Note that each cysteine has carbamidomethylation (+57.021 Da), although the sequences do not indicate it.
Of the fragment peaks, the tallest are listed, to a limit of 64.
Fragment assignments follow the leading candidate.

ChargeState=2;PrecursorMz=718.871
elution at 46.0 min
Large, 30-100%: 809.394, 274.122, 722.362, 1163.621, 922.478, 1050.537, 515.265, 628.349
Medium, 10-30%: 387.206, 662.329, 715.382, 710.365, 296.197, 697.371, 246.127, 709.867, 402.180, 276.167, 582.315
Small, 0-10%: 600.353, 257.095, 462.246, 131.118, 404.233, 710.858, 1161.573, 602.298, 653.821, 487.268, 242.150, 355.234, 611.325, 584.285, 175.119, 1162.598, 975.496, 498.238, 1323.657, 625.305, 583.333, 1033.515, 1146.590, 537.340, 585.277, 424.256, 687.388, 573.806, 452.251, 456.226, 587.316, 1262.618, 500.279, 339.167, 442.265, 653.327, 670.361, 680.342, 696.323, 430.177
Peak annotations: 175.119 y1 | 276.167 y2 | 462.246 y3 | 625.305 y4 | 722.362 y5 | 809.394 y6 | 922.478 y7 | 1050.537 y8 | 1163.621 y9 | 582.315 y9^2 | 1323.657 y10 | 662.329 y10^2 | 274.122 b2 | 387.206 b3 | 515.265 b4 | 628.349 b5 | 715.382 b6 | 975.496 b8 | 1161.573 b9 | 1262.618 b10 | 1033.515 y8-NH3 | 1146.590 y9-NH3 | 573.806 y9-NH3^2 | 653.327 y10-H2O^2 | 653.821 y10-NH3^2 | 498.238 b4-NH3 | 611.325 b5-NH3 | 697.371 b6-H2O | 246.127 a2 | 487.268 a4 | 600.353 a5 | 687.388 a6 | 709.867 prec-H2O^2 | 710.365 prec-NH3^2 | 242.150 int LQ | 355.234 int LQL | 402.180 int CLQ | 442.265 int LQLS
Proposed sequence: ICLQLSPYWTR [0.99]
Mods: only the fixed ones
Matched intensity: 91%
Precursor neutral mass: 1435.727 Da
Stretches of unproven order: none

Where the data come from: Sample details: run type: standard. Fragmented using HCD. Source: synthetic peptides.